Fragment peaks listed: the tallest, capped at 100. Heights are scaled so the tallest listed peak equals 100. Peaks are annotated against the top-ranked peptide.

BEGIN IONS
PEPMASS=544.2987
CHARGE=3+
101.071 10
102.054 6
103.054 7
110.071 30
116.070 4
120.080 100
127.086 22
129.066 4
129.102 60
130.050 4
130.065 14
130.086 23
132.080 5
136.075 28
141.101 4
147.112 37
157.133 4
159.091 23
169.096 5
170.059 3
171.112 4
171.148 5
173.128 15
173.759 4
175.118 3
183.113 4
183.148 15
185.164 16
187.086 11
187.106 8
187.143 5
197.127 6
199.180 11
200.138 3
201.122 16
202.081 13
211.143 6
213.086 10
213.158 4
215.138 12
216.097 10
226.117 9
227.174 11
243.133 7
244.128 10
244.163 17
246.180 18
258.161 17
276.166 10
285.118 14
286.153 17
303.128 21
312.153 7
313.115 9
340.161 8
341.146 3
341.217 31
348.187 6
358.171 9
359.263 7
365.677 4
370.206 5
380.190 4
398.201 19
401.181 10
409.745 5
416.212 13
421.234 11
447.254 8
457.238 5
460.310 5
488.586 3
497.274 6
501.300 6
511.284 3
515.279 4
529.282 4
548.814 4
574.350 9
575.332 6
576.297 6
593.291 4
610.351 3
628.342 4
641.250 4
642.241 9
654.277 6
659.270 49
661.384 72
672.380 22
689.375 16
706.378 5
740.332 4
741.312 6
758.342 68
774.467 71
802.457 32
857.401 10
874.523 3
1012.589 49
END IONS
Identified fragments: 129.102 y1-H2O; 130.086 y1-NH3; 147.112 y1; 159.091 immonium W; 202.081 a2; 246.180 y2; 285.118 int(SNT-H2O); 303.128 int(SNT); 340.161 b3-H2O; 341.146 b3-NH3; 358.171 b3; 359.263 y3; 401.181 int(WDV); 416.212 int(LSNT); 460.310 y4; 574.350 y5; 642.241 b5-NH3; 659.270 b5; 661.384 y6; 740.332 b6-H2O; 741.312 b6-NH3; 758.342 b6; 774.467 y7; 857.401 b7
Sequence: NDKWDVVLSNTLVK
Chance of being right: 99%
Competing matches: n/a
Modified residues: none
Formula: C73H119N19O23
Error: +1.0 ppm
Explained intensity: 41%
Cleavages seen: 10 of 13
Protein match: MICOS complex subunit MIC10 (DASC09_060180, A0AAV5QVD3)
Residues the ladder does not order: N1-K3, W4-D5

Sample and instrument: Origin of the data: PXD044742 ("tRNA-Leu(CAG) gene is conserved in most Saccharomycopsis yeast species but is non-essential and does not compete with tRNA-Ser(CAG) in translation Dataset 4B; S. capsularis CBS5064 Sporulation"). The sample analysed here came from Saccharomycopsis capsularis. Recorded for this sample: strain: CBS 5064; material: cells; treatment: sporulation conditions; medium: YM agar; time: 24 days at 25 °C. Enzyme: trypsin. The instrument used was Q Exactive. Fragment m/z values are singly charged equivalents where a charge could be assigned, and as recorded otherwise.